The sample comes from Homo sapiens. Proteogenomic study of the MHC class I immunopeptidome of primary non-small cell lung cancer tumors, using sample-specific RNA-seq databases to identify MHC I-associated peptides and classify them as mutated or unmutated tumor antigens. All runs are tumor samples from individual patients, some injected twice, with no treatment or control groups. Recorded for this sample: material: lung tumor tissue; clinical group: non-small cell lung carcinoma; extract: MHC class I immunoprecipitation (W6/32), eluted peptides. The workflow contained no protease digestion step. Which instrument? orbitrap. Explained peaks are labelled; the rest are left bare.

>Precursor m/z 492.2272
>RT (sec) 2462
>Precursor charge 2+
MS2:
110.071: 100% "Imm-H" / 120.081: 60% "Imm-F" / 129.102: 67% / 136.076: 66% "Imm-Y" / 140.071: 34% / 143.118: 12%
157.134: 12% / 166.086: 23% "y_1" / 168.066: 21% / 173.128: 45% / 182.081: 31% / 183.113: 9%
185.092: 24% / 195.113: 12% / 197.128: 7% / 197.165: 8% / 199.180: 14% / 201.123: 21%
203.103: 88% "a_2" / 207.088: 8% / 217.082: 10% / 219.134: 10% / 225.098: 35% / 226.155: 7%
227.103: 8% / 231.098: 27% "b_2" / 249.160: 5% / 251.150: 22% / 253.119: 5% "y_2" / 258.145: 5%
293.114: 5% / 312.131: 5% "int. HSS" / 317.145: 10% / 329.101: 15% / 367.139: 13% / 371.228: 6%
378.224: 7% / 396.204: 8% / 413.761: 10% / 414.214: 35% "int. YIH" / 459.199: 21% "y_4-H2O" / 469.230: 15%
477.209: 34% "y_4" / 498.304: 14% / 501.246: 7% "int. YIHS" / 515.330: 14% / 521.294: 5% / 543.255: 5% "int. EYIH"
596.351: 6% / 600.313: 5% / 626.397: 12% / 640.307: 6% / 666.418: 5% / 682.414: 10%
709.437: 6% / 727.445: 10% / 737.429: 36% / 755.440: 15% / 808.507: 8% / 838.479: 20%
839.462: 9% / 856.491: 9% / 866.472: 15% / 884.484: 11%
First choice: TEYIHSSF, probability 95%
Mods: none; Calculated mass: 982.4396 Da; Mass error: +0.2 ppm; Bond coverage: 4 of 7; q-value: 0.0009; Organism: Homo sapiens; Order not shown by the fragments: T1-E2, Y3-I4, H5-S6